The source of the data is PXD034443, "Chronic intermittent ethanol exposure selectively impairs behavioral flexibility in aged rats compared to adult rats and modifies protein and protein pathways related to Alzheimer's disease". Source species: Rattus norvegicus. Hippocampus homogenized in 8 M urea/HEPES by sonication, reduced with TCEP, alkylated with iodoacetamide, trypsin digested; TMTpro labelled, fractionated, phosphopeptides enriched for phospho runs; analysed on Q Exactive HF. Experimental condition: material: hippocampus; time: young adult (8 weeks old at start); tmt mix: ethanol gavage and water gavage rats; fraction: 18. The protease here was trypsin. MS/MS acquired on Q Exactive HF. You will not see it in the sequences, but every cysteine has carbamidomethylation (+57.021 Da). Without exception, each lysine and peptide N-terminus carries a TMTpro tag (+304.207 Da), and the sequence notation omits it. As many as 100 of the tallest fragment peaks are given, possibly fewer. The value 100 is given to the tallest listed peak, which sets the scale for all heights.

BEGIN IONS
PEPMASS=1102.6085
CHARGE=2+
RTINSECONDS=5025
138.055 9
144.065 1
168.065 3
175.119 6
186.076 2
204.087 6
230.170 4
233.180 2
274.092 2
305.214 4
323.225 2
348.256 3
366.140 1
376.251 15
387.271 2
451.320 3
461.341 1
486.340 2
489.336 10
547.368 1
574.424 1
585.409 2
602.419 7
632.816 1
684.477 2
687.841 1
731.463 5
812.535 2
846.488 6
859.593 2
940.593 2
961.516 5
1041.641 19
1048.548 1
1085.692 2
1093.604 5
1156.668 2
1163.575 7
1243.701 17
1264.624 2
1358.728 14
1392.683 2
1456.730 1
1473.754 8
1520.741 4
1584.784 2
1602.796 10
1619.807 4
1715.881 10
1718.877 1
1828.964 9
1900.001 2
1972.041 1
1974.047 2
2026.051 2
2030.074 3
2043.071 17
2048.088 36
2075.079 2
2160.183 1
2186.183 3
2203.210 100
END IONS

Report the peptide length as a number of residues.
Residue count: 17.

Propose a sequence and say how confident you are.
ALLEDDSDTQQVVVLVR [high]

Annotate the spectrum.
1041.641 → y9
1243.701 → y11
376.251 → b1
1358.728 → y12
489.336 → b2
1715.881 → y15
1602.796 → y14
1828.964 → y16
1473.754 → y13
602.419 → b3
1163.575 → b8
175.119 → y1
846.488 → b5
961.516 → b6
731.463 → b4
1093.604 → prec-18^2
1520.741 → b11
1619.807 → b12
305.214 → whole tag
348.256 → a1
585.409 → y5
486.340 → y4
387.271 → y3
1392.683 → b10
1264.624 → b9
1156.668 → y10
812.535 → y7
684.477 → y6
1584.784 → y14-18
940.593 → y8
461.341 → a2
1718.877 → b13
1456.730 → y13-17
574.424 → a3
1048.548 → b7

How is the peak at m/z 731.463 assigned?
Peak m/z 731.463 -> b4: the first 4 residues (ALLE), charge 1+.

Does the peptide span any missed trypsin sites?
The peptide contains none.